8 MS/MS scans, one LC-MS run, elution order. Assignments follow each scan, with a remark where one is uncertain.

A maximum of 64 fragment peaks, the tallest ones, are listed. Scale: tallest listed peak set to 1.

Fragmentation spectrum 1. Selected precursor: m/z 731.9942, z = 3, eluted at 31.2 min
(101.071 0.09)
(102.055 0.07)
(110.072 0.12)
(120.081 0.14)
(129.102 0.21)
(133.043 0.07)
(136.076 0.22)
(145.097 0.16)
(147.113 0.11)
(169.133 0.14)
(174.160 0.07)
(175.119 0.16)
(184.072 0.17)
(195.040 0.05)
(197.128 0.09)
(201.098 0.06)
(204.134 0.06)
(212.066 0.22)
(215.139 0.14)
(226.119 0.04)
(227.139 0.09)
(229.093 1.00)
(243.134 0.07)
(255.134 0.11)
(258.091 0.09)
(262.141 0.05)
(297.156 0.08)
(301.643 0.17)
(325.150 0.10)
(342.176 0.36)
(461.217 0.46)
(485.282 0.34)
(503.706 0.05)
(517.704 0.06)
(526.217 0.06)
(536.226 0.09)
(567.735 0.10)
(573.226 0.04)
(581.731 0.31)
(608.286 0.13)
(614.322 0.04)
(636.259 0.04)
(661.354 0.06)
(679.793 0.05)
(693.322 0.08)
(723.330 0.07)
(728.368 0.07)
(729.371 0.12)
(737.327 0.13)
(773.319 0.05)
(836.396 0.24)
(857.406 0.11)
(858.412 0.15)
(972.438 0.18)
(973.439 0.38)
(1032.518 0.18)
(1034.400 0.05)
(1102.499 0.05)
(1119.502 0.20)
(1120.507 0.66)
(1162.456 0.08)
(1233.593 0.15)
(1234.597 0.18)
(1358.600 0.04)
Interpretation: (+26)-LDEDHHTC(cam)QPVVEFPC(cam)GK (prob. 80%)
Labelled peaks:
- y1, 147.113
- y2, 204.134
- y4, 461.217
- y5, 608.286
- y6, 737.327
- y7, 836.396
- y9, 1032.518
- b2, 255.134
- b5, 636.259
- b6, 773.319
- b8, 1034.400
- b8^2, 517.704
- b9, 1162.456
- b9^2, 581.731
- b11^2, 679.793
- y1-18, 129.102
- a2, 227.139
- Q immonium, 101.071
- E immonium, 102.055
- H immonium, 110.072
- F immonium, 120.081
- C(cam) immonium, 133.043

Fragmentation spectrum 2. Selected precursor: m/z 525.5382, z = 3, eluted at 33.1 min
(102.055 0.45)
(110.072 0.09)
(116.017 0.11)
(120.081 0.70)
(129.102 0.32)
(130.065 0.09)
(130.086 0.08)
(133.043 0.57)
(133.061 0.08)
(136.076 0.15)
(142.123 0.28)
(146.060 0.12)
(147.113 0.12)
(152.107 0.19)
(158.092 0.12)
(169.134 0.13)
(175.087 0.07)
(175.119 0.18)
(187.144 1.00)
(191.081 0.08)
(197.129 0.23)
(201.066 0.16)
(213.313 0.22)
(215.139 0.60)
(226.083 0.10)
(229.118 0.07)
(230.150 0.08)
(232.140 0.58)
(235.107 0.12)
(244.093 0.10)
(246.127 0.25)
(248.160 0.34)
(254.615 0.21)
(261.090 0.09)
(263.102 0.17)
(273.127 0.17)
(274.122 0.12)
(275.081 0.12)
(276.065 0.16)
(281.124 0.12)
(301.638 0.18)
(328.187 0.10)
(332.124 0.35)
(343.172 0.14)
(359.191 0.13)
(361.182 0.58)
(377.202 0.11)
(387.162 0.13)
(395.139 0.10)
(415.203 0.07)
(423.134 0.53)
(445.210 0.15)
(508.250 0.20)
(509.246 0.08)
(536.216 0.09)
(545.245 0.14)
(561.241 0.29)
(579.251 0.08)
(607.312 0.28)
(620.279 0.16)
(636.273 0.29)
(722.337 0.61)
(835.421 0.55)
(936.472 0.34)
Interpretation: FDC(cam)IC(cam)NEGW(diox)EGR (prob. 90%)
Precursor error: +0.1 ppm
Labelled peaks:
- y1, 175.119
- y2, 232.140
- y3, 361.182
- y4, 579.251
- y5, 636.273
- b2, 263.102
- b3, 423.134
- b4, 536.216
- y1-17, 158.092
- y3-18, 343.172
- y4-18, 561.241
- y4-18^2, 281.124
- a2, 235.107
- a3, 395.139
- E immonium, 102.055
- F immonium, 120.081
- C(cam) immonium, 133.043

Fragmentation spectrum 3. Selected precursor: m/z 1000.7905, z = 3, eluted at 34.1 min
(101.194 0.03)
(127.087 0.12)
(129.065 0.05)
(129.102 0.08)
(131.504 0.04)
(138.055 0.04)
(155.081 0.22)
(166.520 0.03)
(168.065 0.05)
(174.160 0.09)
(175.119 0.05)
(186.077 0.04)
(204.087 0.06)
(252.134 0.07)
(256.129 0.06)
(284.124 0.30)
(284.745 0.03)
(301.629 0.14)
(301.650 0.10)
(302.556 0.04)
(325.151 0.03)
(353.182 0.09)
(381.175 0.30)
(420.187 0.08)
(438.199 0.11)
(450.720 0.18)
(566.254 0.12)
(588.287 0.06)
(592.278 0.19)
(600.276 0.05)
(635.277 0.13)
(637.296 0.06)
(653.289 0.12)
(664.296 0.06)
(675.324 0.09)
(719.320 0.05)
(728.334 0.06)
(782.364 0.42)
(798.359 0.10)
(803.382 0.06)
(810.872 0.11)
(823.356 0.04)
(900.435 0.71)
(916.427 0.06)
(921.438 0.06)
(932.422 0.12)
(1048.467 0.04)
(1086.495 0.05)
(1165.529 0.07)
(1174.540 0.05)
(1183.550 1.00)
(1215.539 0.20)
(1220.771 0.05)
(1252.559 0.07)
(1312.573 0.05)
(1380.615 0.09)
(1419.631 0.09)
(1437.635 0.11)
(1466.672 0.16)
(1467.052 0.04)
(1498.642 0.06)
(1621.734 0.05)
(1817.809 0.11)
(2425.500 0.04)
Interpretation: GPP(ox)GPSGSP(ox)GPQGFQGPPGEPGEPGASGAMGPR (prob. 70%)
Labelled peaks:
- y1, 175.119
- y6, 588.287
- y7, 675.324
- y9, 803.382
- y10, 900.435
- y10^2, 450.720
- y12, 1086.495
- y13, 1183.550
- y13^2, 592.278
- y16, 1466.672
- y17^2, 782.364
- y18^2, 810.872
- y25^2, 1174.540
- b2, 155.081
- b4, 325.151
- b7, 566.254
- b8, 653.289
- b10, 823.356
- b12, 1048.467
- b14, 1252.559
- b15, 1380.615
- b16, 1437.635
- b20, 1817.809
- b8-18, 635.277
- b16-18, 1419.631
- a2, 127.087
- int(GA), 129.065
- int(GPP), 252.134
- int(PGE), 284.124
- int(PPGE), 381.175
- int(PGEPG), 438.199
- int(P(ox)GPQGF), 600.276

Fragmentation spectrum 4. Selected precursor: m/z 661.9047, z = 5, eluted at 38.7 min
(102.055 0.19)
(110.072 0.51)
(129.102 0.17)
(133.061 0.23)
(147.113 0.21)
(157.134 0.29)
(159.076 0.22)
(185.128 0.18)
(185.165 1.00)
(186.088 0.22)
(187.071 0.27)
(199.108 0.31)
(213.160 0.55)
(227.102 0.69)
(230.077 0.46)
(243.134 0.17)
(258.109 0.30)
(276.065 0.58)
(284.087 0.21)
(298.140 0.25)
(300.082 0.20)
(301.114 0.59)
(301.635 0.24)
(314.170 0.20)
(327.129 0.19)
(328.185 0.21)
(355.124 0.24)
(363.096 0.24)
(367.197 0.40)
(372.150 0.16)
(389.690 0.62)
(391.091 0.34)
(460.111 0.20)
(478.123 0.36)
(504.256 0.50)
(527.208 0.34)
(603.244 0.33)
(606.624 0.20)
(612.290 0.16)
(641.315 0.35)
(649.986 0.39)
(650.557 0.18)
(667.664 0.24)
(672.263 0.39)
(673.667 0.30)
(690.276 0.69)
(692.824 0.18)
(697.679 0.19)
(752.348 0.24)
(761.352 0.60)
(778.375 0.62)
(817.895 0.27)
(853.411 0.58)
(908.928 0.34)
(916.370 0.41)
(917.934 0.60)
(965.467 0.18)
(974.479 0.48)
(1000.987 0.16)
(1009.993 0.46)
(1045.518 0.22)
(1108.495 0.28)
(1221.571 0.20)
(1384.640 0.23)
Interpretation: IVDC(cam)DSPEANDAALEALHYINTN(deam)HHHGYK (prob. 70%); alternatively IVDC(cam)DSPEANDAALEALHYIN(deam)TNHHHGYK (prob. 25%)
The site of the modification is ambiguous.
Labelled peaks (top candidate):
- y1, 147.113
- y3, 367.197
- y4, 504.256
- y5, 641.315
- y6, 778.375
- y6^2, 389.690
- y9, 1108.495
- y10, 1221.571
- y11, 1384.640
- y11^2, 692.824
- y12^2, 761.352
- y13^2, 817.895
- y14^2, 853.411
- y15^2, 917.934
- y15^3, 612.290
- y16^2, 974.479
- y16^3, 649.986
- y17^2, 1009.993
- y17^3, 673.667
- y18^2, 1045.518
- b2, 213.160
- b3, 328.185
- b5, 603.244
- b6, 690.276
- b8, 916.370
- y1-18, 129.102
- y12-18^2, 752.348
- y15-18^2, 908.928
- y16-18^2, 965.467
- y17-18^2, 1000.987
- b6-18, 672.263
- a2, 185.165
- int(AL-28), 157.134
- int(DA-28), 159.076
- int(AL), 185.128
- int(AN), 186.088
- int(DA), 187.071
- int(PE-28), 199.108
- int(PE), 227.102
- int(ND), 230.077
- int(LE), 243.134
- int(DAA), 258.109
- int(DC(cam)), 276.065
- int(PEA), 298.140
- int(AND), 301.114
- int(ALE), 314.170
- int(C(cam)DS), 363.096
- int(ANDA), 372.150
- int(DC(cam)D), 391.091
- int(DC(cam)DS), 478.123
- int(N(deam)HHH), 527.208
- E immonium, 102.055
- H immonium, 110.072

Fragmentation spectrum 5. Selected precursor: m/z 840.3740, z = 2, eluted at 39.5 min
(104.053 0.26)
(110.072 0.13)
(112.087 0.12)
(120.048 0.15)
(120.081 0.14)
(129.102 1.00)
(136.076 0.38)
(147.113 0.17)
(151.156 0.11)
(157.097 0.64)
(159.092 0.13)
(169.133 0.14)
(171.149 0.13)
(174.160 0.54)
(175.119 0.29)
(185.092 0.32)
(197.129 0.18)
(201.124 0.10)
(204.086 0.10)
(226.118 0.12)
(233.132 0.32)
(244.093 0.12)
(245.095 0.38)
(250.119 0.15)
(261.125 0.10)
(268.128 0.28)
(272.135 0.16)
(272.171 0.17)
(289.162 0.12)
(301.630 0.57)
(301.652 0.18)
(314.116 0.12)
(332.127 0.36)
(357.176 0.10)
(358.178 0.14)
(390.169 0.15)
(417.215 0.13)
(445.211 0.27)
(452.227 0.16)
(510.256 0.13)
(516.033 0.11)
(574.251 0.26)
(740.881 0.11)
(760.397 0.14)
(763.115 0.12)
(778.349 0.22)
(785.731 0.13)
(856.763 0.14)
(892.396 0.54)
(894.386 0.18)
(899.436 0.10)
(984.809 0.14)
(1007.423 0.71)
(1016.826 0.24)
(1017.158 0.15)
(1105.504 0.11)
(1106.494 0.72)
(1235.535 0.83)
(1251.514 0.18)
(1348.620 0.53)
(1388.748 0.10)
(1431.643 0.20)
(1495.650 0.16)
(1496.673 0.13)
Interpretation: SPM(ox)IEVN(deam)NYYYNR (prob. 98%)
Precursor error: +2.2 ppm
Labelled peaks:
- y1, 175.119
- y2, 289.162
- y3, 452.227
- y5, 778.349
- y6, 892.396
- y7, 1007.423
- y8, 1106.494
- y9, 1235.535
- y10, 1348.620
- y11, 1495.650
- b2, 185.092
- b3, 332.127
- b4, 445.211
- b5, 574.251
- y2-17, 272.135
- b3-64, 268.128
- b3-18, 314.116
- b5-64, 510.256
- a2, 157.097
- a4, 417.215
- int(M(ox)I-28), 233.132
- int(PM(ox)), 245.095
- int(M(ox)I), 261.125
- int(PM(ox)I), 358.178
- int(M(ox)IE), 390.169
- M immonium, 104.053
- R-17 immonium, 112.087
- Y immonium, 136.076

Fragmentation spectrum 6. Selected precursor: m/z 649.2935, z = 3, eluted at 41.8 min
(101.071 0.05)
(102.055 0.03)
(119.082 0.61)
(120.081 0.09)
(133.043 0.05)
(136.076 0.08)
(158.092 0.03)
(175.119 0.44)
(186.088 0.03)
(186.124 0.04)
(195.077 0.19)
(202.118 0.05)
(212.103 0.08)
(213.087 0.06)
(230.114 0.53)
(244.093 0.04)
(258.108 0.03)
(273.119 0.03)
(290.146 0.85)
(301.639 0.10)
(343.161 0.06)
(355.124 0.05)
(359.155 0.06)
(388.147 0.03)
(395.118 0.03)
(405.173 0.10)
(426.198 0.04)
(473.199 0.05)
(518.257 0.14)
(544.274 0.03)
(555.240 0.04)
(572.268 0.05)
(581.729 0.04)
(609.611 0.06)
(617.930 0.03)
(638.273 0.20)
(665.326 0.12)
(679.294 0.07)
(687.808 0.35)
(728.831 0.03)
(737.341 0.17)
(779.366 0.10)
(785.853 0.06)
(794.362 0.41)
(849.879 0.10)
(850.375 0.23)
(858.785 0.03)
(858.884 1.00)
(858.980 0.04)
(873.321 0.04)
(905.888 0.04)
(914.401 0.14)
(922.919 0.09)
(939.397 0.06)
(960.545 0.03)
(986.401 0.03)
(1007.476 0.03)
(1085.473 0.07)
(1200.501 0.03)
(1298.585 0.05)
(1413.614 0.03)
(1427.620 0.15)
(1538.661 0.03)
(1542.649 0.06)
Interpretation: no peptide assigned

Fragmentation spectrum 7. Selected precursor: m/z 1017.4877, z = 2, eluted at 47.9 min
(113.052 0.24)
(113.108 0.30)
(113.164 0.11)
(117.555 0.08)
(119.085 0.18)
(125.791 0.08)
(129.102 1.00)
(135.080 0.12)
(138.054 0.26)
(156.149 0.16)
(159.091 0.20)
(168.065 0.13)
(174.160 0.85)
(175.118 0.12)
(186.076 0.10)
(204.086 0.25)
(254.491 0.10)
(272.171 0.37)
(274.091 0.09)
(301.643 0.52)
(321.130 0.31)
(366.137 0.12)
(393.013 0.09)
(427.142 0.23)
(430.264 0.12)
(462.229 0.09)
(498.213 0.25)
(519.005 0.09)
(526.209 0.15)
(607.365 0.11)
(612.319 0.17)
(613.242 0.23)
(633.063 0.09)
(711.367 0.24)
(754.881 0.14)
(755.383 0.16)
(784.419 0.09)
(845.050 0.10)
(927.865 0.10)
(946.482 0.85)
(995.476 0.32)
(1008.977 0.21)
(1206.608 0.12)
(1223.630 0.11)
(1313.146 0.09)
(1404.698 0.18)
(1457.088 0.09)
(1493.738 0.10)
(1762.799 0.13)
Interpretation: C(pyrocam)PWVSPTPVENC(cam)PVRPR (prob. 40%)
Labelled peaks:
- y1, 175.118
- y2, 272.171
- y6, 784.419
- y10, 1223.630
- y10^2, 612.319
- y12^2, 711.367
- y13^2, 754.881
- b3, 427.142
- b4, 526.209
- b5, 613.242
- b15, 1762.799
- y5-17, 607.365
- y10-17, 1206.608
- y12-17, 1404.698
- a4, 498.213
- parent-17^2, 1008.977
- W immonium, 159.091
- y13^2 iso1, 755.383

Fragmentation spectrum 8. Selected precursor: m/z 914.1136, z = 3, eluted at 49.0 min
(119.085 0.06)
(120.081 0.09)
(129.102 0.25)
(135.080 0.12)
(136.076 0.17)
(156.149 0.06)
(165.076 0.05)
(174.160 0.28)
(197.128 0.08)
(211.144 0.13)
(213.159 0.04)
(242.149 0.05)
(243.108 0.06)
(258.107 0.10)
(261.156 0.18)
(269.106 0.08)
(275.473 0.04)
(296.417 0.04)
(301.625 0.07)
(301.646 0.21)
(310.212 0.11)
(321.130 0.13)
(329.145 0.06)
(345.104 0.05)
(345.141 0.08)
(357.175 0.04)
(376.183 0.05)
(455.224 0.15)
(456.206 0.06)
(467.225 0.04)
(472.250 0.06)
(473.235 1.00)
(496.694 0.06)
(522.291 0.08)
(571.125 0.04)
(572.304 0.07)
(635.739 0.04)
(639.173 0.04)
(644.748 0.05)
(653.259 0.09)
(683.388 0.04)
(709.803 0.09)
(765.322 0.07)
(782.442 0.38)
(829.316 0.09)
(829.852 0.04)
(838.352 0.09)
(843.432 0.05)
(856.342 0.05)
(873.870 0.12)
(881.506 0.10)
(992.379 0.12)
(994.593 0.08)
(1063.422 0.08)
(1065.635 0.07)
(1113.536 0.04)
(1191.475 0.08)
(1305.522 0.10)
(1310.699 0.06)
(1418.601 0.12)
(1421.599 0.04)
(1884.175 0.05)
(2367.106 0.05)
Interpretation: MHQDSTEYAQNLQEAIVPLVPN(deam)NK (prob. 95%)
Precursor error: +0.6 ppm
Species: Xenopus laevis
Labelled peaks:
- y2, 261.156
- y3, 376.183
- y4, 473.235
- y5, 572.304
- y7, 782.442
- y8, 881.506
- y9, 994.593
- y10, 1065.635
- b2, 269.106
- b7, 829.316
- b8, 992.379
- b8^2, 496.694
- b9, 1063.422
- b10, 1191.475
- b11, 1305.522
- b11^2, 653.259
- b12, 1418.601
- b12^2, 709.803
- b14^2, 838.352
- b15^2, 873.870
- y1-18, 129.102
- y4-18, 455.224
- y4-17, 456.206
- b11-17^2, 644.748
- b13-17^2, 765.322
- int(VP), 197.128
- int(PL), 211.144
- int(IV), 213.159
- int(LQ), 242.149
- int(QN), 243.108
- int(QE), 258.107
- int(IVP), 310.212
- int(QEA), 329.145
- int(PLVPN(deam)), 522.291
- Y immonium, 136.076

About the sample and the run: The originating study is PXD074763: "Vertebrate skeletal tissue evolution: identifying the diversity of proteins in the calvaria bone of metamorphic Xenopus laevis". The sample originates from Xenopus laevis. The study characterises the protein composition of calvaria (frontoparietal) bone from metamorphic Xenopus laevis tadpoles, to compare variation between sister proteins produced by gene duplication. Bone matrix proteins were extracted sequentially with guanidine (E1) and then EDTA (E2) and analysed by shotgun proteomics. Recorded for this sample: material: calvaria bone (frontoparietal); time: stage NF60 (metamorphic tadpole). The digestion used trypsin. Spectra from Q Exactive HF-X, fragmentation method HCD.